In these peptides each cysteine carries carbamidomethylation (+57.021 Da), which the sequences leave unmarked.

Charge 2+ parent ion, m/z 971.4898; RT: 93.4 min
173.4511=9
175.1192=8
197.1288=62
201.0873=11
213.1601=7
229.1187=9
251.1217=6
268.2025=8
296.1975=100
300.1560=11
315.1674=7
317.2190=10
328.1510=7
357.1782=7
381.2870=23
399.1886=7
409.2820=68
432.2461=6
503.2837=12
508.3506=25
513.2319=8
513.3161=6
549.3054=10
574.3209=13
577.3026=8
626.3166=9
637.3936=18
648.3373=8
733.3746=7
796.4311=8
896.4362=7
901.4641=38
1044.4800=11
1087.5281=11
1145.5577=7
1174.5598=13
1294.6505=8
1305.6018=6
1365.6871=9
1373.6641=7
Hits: {"KGEYVALDAVYTAEDGLK": "very likely, 90%"}
Mods: none
Backbone bonds with an ion: 7 of 17
Source protein: Nickel transporter (HMPREF0397_1681, D5REP6)
Measured neutral mass: 1940.965 Da
Order taken from the database: K1-E3, Y4-V5, L7-V10, T12-E14, G16-K18
Matched peaks:
b3 315.1674
y3 317.2190
y4 432.2461
a5 549.3054
b5 577.3026
b6 648.3373
y7 733.3746
y8 896.4362
y12 1294.6505
y13 1365.6871

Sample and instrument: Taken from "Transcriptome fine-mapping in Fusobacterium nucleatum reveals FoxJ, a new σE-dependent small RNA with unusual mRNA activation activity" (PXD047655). Origin (species): Fusobacterium nucleatum subsp. nucleatum ATCC 23726. Conditions of this sample: strain: ATCC 23726; material: cells; genome: NZ_CP028109.1. The proteins were cleaved with trypsin. Fragmentation by HCD; spectra measured on Orbitrap Fusion.